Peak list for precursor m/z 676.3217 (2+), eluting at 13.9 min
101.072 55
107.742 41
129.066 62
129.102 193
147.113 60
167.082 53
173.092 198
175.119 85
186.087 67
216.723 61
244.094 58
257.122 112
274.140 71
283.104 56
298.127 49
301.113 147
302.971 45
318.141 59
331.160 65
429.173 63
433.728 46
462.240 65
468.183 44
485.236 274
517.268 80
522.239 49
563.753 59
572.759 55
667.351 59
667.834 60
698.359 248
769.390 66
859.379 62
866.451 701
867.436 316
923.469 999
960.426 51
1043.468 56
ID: GDAGQGPAGRPGPSAG (99%)
Modifications: none
Monoisotopic mass: 1350.6276 Da
Mass error: +0.9 ppm
Explained intensity: 66%
Bond coverage: 8 of 15
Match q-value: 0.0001
Protein match: Integral membrane protein (FRAAL6427, Q0RBY0)
Location: 819-834
Protein's organism: Frankia alni
Neutral mass: 1350.629 Da
Order not fixed by the main ion series: G1-A3, G9-R10, P11-G12, P13-G16
Fragment annotation:
immonium Q	101.072
y2-H2O	129.066
internal GQ	186.087
b3	244.094
internal AGQ	257.122
b4-H2O	283.104
b4	301.113
y4	331.160
b5	429.173
y10(2+)	433.728
y11(2+)	462.240
b6-H2O	468.183
y6	485.236
y12-H2O(2+)	517.268
y8	698.359
y9	769.390
y10	866.451
y11	923.469

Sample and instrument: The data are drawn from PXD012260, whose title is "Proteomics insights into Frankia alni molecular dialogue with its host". Sampled organism(s): Frankia alni ACN14a. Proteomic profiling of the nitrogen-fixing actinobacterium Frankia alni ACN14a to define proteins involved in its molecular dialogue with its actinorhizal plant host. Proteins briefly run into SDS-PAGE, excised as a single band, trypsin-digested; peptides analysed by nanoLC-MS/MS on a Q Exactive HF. Sample conditions: strain: ACN14a. Cleaved with trypsin.